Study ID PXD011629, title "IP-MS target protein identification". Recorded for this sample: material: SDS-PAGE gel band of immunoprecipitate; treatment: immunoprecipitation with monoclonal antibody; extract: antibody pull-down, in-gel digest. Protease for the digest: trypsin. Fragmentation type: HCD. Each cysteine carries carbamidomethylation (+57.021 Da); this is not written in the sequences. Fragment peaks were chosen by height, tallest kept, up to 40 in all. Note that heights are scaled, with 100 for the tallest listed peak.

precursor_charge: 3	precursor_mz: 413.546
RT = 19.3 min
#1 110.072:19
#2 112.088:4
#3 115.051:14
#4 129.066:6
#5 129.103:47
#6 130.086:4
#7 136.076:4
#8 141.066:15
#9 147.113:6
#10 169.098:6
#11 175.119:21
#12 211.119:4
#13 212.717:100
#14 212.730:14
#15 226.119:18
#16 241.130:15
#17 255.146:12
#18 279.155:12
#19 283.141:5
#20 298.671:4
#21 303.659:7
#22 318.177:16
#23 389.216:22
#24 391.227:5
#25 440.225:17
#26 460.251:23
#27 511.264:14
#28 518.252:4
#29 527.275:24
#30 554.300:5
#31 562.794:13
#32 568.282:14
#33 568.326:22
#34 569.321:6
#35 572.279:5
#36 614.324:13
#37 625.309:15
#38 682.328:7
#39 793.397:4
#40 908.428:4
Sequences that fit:
  GGAARPN(deam)GPAAGNK, probability 0.90
Modifications: deamidation on N7
Chemical formula: C50H83N19O18
Calculated monoisotopic mass: 1237.6163 Da
Matched intensity: 45%
Neutral mass: 1237.616 Da
Explained peaks:
129.103 y(1)-H2O
527.275 y(11)++
460.251 y(5)
389.216 y(4)
226.119 internal GPA
440.225 internal ARPN(deam)
318.177 y(3)
625.309 b(7)
115.051 b(2)
562.794 y(12)++
614.324 y(7)
279.155 y(6)++
682.328 b(8)
147.113 y(1)
130.086 y(1)-NH3
112.088 immonium R-NH3